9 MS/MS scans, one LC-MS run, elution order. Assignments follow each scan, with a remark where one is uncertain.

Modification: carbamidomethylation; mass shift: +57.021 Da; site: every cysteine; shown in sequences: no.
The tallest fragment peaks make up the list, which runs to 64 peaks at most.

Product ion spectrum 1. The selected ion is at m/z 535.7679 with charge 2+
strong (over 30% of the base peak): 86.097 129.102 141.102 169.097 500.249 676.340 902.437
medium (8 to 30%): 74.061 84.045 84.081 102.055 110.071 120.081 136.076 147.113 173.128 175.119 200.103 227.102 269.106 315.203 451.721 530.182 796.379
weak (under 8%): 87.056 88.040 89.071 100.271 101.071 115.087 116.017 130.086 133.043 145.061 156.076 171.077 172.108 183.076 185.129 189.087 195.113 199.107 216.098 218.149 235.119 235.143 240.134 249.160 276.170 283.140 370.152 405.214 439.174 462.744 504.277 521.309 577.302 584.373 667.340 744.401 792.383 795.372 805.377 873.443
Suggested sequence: no reliable match

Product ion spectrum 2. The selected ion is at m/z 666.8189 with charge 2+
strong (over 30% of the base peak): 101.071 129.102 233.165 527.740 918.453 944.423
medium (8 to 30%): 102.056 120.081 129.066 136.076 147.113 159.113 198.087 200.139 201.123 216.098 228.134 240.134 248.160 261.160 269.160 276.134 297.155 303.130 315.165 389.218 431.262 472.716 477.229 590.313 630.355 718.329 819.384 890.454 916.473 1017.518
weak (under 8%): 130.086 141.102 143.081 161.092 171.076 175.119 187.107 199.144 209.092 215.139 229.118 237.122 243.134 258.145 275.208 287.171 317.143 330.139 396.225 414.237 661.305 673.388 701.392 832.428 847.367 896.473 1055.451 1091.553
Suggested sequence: not identified

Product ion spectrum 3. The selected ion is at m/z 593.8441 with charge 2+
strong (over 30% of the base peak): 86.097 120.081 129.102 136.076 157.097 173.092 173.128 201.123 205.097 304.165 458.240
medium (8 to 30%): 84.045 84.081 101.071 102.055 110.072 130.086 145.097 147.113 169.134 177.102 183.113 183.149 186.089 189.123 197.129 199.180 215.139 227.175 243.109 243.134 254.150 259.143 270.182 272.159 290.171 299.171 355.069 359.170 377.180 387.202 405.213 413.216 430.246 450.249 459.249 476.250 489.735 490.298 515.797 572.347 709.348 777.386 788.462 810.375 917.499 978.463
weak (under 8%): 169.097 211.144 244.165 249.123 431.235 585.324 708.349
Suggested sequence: no reliable match

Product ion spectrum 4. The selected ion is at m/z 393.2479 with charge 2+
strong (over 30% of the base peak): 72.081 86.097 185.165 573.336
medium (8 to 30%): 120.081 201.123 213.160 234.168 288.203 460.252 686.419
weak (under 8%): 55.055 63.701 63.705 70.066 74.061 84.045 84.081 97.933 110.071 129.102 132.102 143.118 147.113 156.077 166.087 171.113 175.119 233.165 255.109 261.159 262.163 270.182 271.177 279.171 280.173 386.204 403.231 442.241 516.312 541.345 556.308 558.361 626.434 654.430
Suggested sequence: VIGILDR (confidence 65%) or VIGIDLR (confidence 5%) or other (confidence 30%)
Two adjacent residues could be the other way round.
Fragment ions (first sequence): {"immonium V": 72.081, "immonium L/I": 86.097, "int IG-CO": 143.118, "int IG": 171.113, "y1": 175.119, "a2": 185.165, "b2": 213.160, "b3": 270.182, "y3-NH3": 386.204, "y3": 403.231, "y4": 516.312, "y5-NH3": 556.308, "y5": 573.336, "y6": 686.419}

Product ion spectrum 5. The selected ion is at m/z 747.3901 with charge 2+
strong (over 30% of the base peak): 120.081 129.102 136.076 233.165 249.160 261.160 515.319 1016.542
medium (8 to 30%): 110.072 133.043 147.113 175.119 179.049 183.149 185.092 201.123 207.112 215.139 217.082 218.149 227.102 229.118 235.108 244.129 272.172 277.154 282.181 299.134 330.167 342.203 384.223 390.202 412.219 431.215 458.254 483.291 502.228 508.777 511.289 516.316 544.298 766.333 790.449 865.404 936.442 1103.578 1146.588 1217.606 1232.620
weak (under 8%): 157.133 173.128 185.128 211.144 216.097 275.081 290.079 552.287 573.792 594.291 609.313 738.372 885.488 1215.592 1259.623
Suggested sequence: unknown

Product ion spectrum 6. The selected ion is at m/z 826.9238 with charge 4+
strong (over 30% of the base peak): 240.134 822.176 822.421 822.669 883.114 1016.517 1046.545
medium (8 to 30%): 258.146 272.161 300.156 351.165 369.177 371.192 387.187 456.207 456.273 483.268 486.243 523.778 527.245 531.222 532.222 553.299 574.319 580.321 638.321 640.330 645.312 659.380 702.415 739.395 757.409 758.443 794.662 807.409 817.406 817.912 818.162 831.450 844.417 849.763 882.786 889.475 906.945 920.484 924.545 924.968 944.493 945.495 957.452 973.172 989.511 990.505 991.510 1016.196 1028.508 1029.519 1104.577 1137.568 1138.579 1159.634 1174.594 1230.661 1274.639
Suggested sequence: not identified

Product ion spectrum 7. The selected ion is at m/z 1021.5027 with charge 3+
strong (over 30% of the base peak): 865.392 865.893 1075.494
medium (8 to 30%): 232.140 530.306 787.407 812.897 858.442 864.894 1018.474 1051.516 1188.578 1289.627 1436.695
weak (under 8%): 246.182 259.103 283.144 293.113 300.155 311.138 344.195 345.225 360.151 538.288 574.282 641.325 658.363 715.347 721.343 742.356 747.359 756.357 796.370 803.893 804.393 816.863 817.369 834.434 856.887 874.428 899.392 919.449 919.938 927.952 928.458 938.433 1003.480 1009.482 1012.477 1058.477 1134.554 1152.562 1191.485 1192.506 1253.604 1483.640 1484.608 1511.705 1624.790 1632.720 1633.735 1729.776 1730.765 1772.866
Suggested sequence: unidentified

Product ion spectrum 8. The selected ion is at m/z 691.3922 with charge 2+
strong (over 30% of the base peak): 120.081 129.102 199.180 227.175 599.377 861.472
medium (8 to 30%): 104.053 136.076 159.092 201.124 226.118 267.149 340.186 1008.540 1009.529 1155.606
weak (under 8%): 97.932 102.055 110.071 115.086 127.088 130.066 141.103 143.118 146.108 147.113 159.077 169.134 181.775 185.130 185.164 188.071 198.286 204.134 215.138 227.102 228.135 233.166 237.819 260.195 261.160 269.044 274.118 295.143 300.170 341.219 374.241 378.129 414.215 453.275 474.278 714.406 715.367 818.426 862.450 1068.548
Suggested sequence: ILFFFDPELIK (confidence 99%)
Modified residues: none; Elemental formula: C71H104N12O16; Calculated mass: 1380.7693 Da; Precursor error: +0.4 ppm; Explained intensity: 69%; Cleavages seen: 7 of 10; Residues whose order the peaks leave open: P7-L9
Fragment ions: {"immonium E": 102.055, "immonium F": 120.081, "y1-H2O": 129.102, "y1": 147.113, "a2": 199.180, "int PE": 227.102, "b2": 227.175, "int LF-CO": 233.166, "y2": 260.195, "int LF": 261.160, "int FF-CO": 267.149, "int FF": 295.143, "int PEL": 340.186, "b3": 374.241, "y5": 599.377, "y6": 714.406, "y7": 861.472, "b7-H2O": 862.450, "y8": 1008.540, "y9": 1155.606}

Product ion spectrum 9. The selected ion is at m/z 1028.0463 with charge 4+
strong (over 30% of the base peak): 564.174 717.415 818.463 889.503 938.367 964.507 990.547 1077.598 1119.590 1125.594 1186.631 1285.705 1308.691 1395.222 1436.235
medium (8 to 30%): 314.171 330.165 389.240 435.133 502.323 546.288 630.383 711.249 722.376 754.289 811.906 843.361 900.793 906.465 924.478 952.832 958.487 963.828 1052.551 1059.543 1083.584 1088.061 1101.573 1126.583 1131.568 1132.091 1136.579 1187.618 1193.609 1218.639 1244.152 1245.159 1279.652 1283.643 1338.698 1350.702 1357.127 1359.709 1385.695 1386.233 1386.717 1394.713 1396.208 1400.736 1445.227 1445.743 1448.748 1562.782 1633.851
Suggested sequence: none found

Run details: Sample origin: Nematostella vectensis. The digest was prepared with trypsin. Tandem mass spectra were obtained on Q Exactive by means of HCD fragmentation.